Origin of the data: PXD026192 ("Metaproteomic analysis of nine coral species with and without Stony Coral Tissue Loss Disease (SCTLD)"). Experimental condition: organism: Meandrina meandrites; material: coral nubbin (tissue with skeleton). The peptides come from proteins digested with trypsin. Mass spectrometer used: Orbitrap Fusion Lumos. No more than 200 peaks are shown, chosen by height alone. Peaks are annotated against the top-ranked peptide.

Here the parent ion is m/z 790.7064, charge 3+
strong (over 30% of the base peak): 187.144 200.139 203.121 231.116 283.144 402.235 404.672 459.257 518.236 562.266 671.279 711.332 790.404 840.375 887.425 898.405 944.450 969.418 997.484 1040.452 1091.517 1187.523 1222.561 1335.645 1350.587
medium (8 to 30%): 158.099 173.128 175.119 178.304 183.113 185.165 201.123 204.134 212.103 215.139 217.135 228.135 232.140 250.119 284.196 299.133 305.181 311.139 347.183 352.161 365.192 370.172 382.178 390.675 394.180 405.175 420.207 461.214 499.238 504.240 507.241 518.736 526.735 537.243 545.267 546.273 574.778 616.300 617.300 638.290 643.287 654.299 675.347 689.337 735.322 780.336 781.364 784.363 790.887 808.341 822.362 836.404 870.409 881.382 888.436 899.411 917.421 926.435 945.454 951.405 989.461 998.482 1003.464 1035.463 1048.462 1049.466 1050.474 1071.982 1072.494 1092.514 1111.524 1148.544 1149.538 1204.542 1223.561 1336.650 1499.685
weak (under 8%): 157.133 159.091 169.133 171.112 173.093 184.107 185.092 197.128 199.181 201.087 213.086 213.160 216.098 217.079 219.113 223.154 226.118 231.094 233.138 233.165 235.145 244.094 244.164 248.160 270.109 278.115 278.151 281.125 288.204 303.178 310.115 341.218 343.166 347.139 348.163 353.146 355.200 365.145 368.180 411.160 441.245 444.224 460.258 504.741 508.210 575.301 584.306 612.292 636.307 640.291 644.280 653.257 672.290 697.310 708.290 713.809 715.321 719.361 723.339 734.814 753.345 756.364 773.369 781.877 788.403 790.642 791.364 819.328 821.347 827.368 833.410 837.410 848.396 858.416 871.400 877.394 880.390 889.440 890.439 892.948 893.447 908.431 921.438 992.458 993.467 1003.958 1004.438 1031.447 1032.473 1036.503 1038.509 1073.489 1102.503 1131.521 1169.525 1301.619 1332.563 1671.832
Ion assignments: 200.139 (a2) | 212.103 (internal GPG) | 228.135 (b2) | 248.160 (y2) | 270.109 (internal GPD) | 305.181 (y3) | 310.115 (internal HGD) | 311.139 (b6-NH3++) | 347.183 (b3-H2O) | 348.163 (b3-NH3) | 365.192 (b3) | 402.235 (y4) | 411.160 (internal HGDT) | 441.245 (y5-H2O) | 444.224 (y9++) | 459.257 (y5) | 460.258 (y5 isotope) | 518.236 (b9++) | 518.736 (b9++ isotope) | 537.243 (b5) | 562.266 (y6) | 574.778 (b10++) | 638.290 (b6) | 640.291 (b11++) | 675.347 (y7) | 870.409 (y9-NH3) | 880.390 (b8-H2O) | 881.382 (b8-NH3) | 887.425 (y9) | 888.436 (y9 isotope) | 889.440 (y9 2nd isotope) | 890.439 (y9 3rd isotope) | 898.405 (b8) | 899.411 (b8 isotope) | 908.431 (y17-H2O++) | 926.435 (y10-H2O) | 944.450 (y10) | 945.454 (y10 isotope) | 1003.464 (y19++) | 1003.958 (y19++ isotope) | 1035.463 (b9) | 1071.982 (y20++) | 1091.517 (y11) | 1092.514 (y11 isotope) | 1131.521 (b10-NH3) | 1148.544 (b10) | 1149.538 (b10 isotope) | 1204.542 (y12-H2O) | 1222.561 (y12) | 1223.561 (y12 isotope) | 1335.645 (y13) | 1336.650 (y13 isotope)
First choice: NIHGDTPYHIMFGPDICGPGTK 0.99
PTMs: none
Monoisotopic mass: 2369.0933 Da
Mass error: +1.7 ppm
Bonds covered: 16 of 21
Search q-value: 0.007
Residues whose order the peaks leave open: N1-I2, G4-D5, P7-Y8, P14-D15, T21-K22